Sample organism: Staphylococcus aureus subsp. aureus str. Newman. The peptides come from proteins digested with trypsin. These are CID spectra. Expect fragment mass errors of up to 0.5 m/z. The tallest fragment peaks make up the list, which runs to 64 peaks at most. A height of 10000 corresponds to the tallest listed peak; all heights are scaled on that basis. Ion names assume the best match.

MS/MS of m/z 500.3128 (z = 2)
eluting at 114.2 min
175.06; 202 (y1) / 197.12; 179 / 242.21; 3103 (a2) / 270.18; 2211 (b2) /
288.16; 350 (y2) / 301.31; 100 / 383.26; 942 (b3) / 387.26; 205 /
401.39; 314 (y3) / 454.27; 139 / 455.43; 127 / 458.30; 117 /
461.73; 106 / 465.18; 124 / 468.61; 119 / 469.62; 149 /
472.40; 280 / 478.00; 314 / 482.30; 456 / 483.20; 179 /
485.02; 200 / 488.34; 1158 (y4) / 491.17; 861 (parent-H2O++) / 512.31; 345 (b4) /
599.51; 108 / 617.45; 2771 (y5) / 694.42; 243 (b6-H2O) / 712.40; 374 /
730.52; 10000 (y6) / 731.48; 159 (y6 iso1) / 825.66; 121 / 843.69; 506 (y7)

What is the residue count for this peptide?
The peptide is 8 residues long.

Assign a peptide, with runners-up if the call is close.
[Carbamidomethyl]-VLLESLLR
Certainty: 0.85

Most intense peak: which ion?
At m/z 730.52 the ion is y6, which denotes the last 6 residues (LESLLR), charge 1+.